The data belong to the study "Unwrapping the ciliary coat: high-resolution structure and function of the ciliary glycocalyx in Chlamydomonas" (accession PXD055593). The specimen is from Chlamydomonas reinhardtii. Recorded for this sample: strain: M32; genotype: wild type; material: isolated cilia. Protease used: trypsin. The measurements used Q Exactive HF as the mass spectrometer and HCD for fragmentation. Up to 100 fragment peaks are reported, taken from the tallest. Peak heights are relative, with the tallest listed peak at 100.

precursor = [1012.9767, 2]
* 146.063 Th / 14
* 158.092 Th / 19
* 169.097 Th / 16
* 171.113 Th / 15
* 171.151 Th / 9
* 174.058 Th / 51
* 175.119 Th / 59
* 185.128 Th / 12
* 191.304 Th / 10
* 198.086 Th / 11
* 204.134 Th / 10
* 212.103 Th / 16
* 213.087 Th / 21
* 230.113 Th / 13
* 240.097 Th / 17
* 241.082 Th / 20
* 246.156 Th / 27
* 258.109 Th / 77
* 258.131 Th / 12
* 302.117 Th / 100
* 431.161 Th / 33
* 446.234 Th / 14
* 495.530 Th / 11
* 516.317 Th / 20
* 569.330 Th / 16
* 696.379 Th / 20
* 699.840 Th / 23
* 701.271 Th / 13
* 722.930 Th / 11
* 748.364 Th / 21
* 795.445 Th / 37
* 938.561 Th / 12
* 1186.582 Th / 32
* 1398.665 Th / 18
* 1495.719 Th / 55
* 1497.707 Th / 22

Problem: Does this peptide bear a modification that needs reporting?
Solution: Reportable modification: yes; acetylation on the N-terminus.

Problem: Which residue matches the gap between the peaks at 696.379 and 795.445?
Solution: Difference 99.066, in line with valine (V) (residue mass 99.068).

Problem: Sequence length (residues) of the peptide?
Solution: 17 residues in total.

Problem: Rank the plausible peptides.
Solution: [+42.0106]-MQEVPPDFEDVHIAEAR [secure]

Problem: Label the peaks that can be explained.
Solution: y1+ +R (175.119), y2+ +A (246.156), y4+ +AE (446.234), y6+ +HI (696.379), y7+ +V (795.445), y10+ +FED (1186.582), y12+ +PD (1398.665), y12++ (699.840), y13+ +P (1495.719), y13++ (748.364), b1+ +[+42.0106]-M (174.058), b2+ +Q (302.117), b3+ +E (431.161), y1-NH3+ (158.092), a1+ (146.063), internal IA (185.128), internal PD (213.087), internal QE-CO (230.113), internal QE-H2O (240.097), internal QE (258.109)

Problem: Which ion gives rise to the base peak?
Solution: Assignment for m/z 302.117: b2+, i.e. the first 2 residues (MQ), charge 1+.

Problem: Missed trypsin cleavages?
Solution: No missed cleavages.